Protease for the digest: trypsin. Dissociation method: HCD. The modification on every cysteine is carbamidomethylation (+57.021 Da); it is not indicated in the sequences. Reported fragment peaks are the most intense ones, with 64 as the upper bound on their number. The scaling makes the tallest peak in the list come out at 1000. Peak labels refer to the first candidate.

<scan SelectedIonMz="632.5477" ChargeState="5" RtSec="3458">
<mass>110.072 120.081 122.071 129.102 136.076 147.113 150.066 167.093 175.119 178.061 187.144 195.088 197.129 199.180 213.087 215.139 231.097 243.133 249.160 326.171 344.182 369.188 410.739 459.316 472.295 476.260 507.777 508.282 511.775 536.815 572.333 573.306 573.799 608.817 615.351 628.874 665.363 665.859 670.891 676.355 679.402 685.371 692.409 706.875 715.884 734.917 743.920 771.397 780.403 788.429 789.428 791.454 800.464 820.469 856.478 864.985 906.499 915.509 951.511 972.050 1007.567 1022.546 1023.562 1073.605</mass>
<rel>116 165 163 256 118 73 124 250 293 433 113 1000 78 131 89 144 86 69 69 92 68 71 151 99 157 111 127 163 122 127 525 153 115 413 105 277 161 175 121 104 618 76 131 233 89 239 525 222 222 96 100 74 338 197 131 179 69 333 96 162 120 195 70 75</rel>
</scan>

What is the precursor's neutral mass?
With 1.00728 as the proton mass, (m/z − 1.00728) × 5 = 3157.702 Da.

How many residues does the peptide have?
27 residues.

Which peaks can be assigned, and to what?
[(110.072, "imm(H)"), (167.093, "a2"), (175.119, "y1"), (187.144, "LT-CO internal"), (195.088, "b2"), (197.129, "LT-H2O internal"), (213.087, "PD internal"), (215.139, "LT internal"), (231.097, "TE internal"), (243.133, "EL internal"), (326.171, "LTE-H2O internal"), (344.182, "LTE internal"), (369.188, "PDR internal"), (459.316, "y3"), (472.295, "y7++"), (507.777, "b9++"), (536.815, "y8++"), (572.333, "y9++"), (608.817, "b11++"), (628.874, "y10++"), (665.363, "b12++"), (665.859, "b12++ M+1"), (670.891, "y11-NH3++"), (676.355, "b6"), (679.402, "y11++"), (685.371, "y5-NH3"), (692.409, "PDRLPL internal"), (706.875, "b13-H2O++"), (715.884, "b13++"), (734.917, "y12-H2O++"), (743.920, "y12++"), (771.397, "b14-H2O++"), (780.403, "b14++"), (791.454, "y13-H2O++"), (800.464, "y13++"), (856.478, "y14-NH3++"), (864.985, "y14++"), (906.499, "y15-H2O++"), (915.509, "y15++"), (972.050, "y16++"), (1007.567, "y17++")]

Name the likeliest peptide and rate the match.
GHPDRLPLQMALTELETLAEKLNERKR
Match confidence: confident

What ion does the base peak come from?
The signal at m/z 195.088 is annotated b2: the first 2 residues (GH), charge 1+.

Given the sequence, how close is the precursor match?
The theoretical value, m/z 632.5479, yields a relative error of -0.3 ppm.

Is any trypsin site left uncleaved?
4 (after R5, K21, R25 and K26).